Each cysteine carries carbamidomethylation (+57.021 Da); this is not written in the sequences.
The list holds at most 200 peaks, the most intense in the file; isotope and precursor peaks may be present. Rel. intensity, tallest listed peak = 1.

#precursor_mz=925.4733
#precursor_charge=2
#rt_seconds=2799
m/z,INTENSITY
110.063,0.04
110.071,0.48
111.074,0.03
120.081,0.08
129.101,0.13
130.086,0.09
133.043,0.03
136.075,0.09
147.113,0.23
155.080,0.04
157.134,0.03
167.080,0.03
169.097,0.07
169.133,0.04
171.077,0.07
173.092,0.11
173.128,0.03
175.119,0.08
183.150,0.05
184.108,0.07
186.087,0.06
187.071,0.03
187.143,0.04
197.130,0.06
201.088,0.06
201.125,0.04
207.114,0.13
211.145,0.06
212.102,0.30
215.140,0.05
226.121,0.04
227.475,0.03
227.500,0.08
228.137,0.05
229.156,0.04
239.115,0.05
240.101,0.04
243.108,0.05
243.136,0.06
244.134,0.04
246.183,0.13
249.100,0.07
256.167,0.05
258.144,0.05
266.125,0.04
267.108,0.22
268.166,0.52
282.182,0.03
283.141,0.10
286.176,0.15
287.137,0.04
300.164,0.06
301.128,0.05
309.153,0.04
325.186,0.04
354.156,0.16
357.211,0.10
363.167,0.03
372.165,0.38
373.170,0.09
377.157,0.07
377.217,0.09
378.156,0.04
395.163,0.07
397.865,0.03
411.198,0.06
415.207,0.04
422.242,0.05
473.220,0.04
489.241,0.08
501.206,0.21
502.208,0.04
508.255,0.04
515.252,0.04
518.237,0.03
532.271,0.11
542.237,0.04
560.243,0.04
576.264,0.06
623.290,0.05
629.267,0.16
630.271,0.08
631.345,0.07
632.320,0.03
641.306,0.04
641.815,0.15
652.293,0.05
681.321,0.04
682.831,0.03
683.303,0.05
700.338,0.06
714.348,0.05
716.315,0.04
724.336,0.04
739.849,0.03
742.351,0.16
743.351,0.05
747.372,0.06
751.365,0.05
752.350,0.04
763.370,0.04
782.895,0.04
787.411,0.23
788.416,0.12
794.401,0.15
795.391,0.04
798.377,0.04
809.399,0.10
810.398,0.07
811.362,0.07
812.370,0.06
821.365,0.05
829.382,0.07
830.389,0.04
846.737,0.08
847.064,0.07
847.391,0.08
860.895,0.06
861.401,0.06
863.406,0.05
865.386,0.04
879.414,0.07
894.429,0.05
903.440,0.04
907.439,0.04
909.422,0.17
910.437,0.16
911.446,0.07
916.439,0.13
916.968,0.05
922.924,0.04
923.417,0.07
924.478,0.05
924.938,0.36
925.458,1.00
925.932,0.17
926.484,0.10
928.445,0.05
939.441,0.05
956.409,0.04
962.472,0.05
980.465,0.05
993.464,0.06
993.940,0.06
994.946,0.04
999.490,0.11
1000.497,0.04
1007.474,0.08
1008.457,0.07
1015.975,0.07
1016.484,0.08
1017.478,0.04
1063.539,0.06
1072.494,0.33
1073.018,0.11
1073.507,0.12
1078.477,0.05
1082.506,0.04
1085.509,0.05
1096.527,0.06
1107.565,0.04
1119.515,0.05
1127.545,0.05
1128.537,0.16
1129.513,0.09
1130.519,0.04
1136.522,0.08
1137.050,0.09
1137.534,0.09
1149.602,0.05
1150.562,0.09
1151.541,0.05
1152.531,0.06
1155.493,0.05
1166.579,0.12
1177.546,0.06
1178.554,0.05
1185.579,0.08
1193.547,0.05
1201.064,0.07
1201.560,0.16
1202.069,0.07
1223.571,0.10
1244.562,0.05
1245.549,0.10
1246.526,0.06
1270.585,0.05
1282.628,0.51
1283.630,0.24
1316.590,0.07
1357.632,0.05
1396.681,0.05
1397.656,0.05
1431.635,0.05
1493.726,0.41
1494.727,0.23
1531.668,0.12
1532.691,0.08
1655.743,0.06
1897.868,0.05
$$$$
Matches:
1. ATIAPNPLYDYVQEQK [0.99]
PTMs: none | Elemental formula: C84H128N20O27 | Precursor mass error: +3.4 ppm | Protein's organism: Bos taurus | Measured neutral mass: 1848.932 Da | Residues the ladder does not order: A1-T2, Q13-Q15
Ion assignments: 147.113 [y1] | 532.271 [y4] | 631.345 [y5] | 794.401 [y6] | 909.422 [y7] | 1072.494 [y8] | 1185.579 [y9] | 1282.628 [y10] | 641.815 [y10(2+)] | 1396.681 [y11] | 1493.726 [y12] | 747.372 [y12(2+)] | 782.895 [y13(2+)] | 173.092 [b2] | 286.176 [b3] | 357.211 [b4] | 129.101 [y1-18] | 130.086 [y1-17] | 258.144 [y2-17] | 515.252 [y4-17] | 155.080 [b2-18] | 268.166 [b3-18] | 916.968 [p-17(2+)] | 282.182 [internal IAP] | 283.141 [internal APN] | 309.153 [internal PNP] | 325.186 [internal NPL] | 422.242 [internal PNPL] | 652.293 [internal PLYDY] | 751.365 [internal PLYDYV] | 136.075 [Imm-Y] | 1073.507 [y8 isotope] | 1283.630 [y10 isotope] | 1494.727 [y12 isotope]

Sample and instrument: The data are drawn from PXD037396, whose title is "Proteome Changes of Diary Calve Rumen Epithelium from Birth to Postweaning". Organism(s): Bos taurus. Rumen epithelium ground in liquid nitrogen, lysed in urea buffer, reduced, alkylated, acetone precipitated, trypsin digested and C18 desalted. Label-free nanoLC-MS/MS on a C18 column with a Q Exactive HF, data-dependent top-40 HCD. Experimental condition: strain: Holstein; material: rumen epithelium. Digestion protease: trypsin. MS2 spectra: HCD, acquired on Q Exactive HF.